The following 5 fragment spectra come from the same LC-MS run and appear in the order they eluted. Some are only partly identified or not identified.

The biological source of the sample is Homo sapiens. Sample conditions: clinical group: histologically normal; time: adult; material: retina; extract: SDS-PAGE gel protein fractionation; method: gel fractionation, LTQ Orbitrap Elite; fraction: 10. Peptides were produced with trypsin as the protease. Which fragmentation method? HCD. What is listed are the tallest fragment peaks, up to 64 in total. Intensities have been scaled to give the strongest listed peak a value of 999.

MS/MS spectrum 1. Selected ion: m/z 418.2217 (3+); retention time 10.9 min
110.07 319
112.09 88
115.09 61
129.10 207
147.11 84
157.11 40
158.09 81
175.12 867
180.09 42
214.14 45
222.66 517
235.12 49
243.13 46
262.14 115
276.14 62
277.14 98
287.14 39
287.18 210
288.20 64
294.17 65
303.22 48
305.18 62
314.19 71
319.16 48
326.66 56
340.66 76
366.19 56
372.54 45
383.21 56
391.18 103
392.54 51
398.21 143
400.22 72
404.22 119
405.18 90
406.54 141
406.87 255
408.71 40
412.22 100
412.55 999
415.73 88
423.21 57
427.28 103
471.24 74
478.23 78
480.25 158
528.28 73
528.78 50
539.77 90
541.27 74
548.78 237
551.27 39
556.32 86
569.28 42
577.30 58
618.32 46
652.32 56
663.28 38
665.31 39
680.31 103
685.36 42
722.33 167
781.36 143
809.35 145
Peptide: HREQEELRR
Confidence: moderate, 80%
Measured neutral mass: 1251.643 Da
Annotated peaks:
110.07: imm. H
112.09: imm. R-NH3
157.11: y1-H2O
158.09: y1-NH3
175.12: y1
214.14: y3-NH3++
222.66: y3++
243.13: internal-EL
276.14: b4++
277.14: b2-NH3
287.18: y4++
294.17: b2
314.19: y2-NH3
340.66: b5++
372.54: y8+++
405.18: b6++
412.22: p-H2O+++
412.55: p-NH3+++
415.73: y6++
423.21: b3
427.28: y3-NH3
471.24: y7-H2O++
480.25: y7++
539.77: b8++
551.27: b4
556.32: y4-NH3
652.32: a5
663.28: b5-NH3
680.31: b5
685.36: y5-NH3
781.36: a6
809.35: b6

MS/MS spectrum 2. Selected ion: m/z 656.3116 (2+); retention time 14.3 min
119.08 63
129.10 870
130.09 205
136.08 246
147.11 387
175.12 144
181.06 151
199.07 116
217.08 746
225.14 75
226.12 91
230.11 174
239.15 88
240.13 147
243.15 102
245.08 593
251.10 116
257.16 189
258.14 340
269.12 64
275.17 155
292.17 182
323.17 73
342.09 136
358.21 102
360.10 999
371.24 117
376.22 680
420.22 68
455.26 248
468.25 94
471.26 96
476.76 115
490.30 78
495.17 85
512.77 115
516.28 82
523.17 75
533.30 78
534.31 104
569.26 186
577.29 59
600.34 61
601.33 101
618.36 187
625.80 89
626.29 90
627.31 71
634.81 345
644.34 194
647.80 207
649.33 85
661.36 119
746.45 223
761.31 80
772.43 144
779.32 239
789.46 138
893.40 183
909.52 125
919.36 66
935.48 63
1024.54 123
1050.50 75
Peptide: DEDYKQR[Deamidated]TQK
Confidence: very strong, 99%
Source protein: Heterogeneous nuclear ribonucleoprotein U (HNRNPU, Q00839) | Measured neutral mass: 1310.609 Da | Order not fixed by the main ion series: D1-E2
Annotated peaks:
129.10: y1-H2O
130.09: y1-NH3
136.08: imm. Y
147.11: y1
217.08: a2
230.11: internal-TQ
245.08: b2
257.16: y2-H2O
258.14: y2-NH3
275.17: y2
292.17: internal-YK
342.09: b3-H2O
358.21: y3-H2O
360.10: b3
376.22: y3
420.22: internal-YKQ
468.25: y7-NH3++
476.76: y7++
495.17: a4
516.28: y4-NH3
523.17: b4
533.30: y4
644.34: y5-NH3
647.80: p-NH3++
661.36: y5
761.31: b6-H2O
772.43: y6-NH3
779.32: b6
789.46: y6

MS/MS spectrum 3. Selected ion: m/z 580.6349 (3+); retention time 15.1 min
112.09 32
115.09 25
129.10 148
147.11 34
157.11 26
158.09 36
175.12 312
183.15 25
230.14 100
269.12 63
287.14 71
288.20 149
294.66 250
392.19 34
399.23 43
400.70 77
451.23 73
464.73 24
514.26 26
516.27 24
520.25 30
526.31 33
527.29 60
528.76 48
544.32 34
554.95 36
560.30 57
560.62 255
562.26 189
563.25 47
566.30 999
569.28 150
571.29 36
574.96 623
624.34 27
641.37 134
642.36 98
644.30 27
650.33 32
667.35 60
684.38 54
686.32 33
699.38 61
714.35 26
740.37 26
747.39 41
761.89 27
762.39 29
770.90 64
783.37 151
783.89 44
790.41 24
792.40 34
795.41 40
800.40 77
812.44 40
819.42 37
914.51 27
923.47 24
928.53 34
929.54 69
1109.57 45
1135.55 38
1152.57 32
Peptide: RLEQ[Deamidated]RQQPDEQRR
Confidence: strong, 85%
Also possible: RLEQR[Deamidated]QQPDEQRR (very weak, 10%)
Localization is not certain.
Source protein: Heterogeneous nuclear ribonucleoprotein L (HNRNPL, P14866) | Measured neutral mass: 1738.883 Da | Order not fixed by the main ion series: L2-E3, Q4-R5, P8-D9, Q11-R12
Annotated peaks, taking the likeliest candidate:
112.09: imm. R-NH3
157.11: y1-H2O
158.09: y1-NH3
175.12: y1
230.14: y3++
294.66: y4++
392.19: y6-NH3++
399.23: b3
400.70: y6++
464.73: y7++
520.25: y8-NH3++
528.76: y8++
571.29: y4-NH3
574.96: p-NH3+++
667.35: b5-NH3
684.38: b5
686.32: y5-NH3
783.37: y6-NH3
783.89: y12-NH3++
792.40: y12++
795.41: b6-NH3
800.40: y6
812.44: b6
923.47: b7-NH3
1135.55: b9-NH3
1152.57: b9

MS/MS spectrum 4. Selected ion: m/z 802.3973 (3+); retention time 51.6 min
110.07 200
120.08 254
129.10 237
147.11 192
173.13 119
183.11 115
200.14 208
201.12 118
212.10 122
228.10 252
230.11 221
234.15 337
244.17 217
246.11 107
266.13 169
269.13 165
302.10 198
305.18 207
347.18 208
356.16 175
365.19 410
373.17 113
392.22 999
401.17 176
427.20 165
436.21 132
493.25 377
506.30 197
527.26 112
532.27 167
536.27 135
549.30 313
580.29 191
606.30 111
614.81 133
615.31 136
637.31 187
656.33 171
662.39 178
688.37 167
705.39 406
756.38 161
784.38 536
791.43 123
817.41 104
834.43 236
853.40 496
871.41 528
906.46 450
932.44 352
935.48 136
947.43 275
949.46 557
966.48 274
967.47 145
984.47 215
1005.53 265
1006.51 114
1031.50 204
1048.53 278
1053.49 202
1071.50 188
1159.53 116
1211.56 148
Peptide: NLHQSGFSLSGTQVDEGVR[Deamidated]SASK
Confidence: very strong, 99%
Source protein: Dihydropyrimidinase-related protein 3 (DPYSL3, Q14195) | Measured neutral mass: 2404.170 Da | Order not fixed by the main ion series: N1-H3, L9-S10, G11-Q13, G17-V18
Annotated peaks:
110.07: imm. H
120.08: imm. F
129.10: y1-H2O
147.11: y1
173.13: internal-SL-CO
183.11: internal-SL-H2O
200.14: a2
201.12: internal-SL
212.10: internal-TQ-H2O
228.10: internal-SGT-H2O
230.11: internal-TQ
234.15: y2
246.11: internal-SGT
266.13: internal-HQ
302.10: internal-DEG
305.18: y3
347.18: b3-H2O
365.19: b3
392.22: y4
401.17: internal-VDEG
427.20: b8-H2O++
436.21: b8++
493.25: b4
527.26: b10-H2O++
532.27: y5-NH3
536.27: b10++
549.30: y5
580.29: b5
606.30: b12-H2O++
637.31: b6
688.37: y7-NH3
705.39: y7
756.38: a7
784.38: b7
817.41: y8-NH3
834.43: y8
853.40: b8-H2O
871.41: b8
932.44: y9-NH3
949.46: y9
966.48: b9-H2O
967.47: b9-NH3
1031.50: y10-NH3
1048.53: y10

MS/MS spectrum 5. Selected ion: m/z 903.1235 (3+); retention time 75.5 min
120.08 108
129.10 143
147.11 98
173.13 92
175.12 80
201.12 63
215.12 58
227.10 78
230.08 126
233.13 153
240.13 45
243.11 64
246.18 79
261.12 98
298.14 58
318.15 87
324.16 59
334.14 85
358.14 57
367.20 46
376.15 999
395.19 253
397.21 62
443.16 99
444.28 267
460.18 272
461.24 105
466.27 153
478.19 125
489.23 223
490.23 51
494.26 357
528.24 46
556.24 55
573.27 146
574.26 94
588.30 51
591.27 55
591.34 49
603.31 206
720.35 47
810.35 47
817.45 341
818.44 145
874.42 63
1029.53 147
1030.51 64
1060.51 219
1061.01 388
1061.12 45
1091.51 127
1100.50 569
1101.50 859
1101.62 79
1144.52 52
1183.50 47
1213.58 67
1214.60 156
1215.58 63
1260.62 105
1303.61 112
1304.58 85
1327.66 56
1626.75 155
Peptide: [Acetyl]-AFDLVPPEAVPEQKDPDPEFPTVK
Confidence: strong, 90%
Source protein: Phosphopentomutase (PGM2, Q96G03) | Measured neutral mass: 2706.349 Da | Order not fixed by the main ion series: A1-F2, V5-D15, P16-D17, P18-E19, P21-T22
Annotated peaks:
120.08: imm. F
129.10: y1-H2O
147.11: y1
233.13: a2
243.11: b2-H2O
246.18: y2
261.12: b2
298.14: internal-PEA
324.16: internal-PPE
358.14: b3-H2O
376.15: b3
395.19: internal-PPEA
397.21: internal-PEAV
444.28: y4
461.24: a4
489.23: b4
494.26: internal-PPEAV
591.34: y5
817.45: y7
1029.53: y9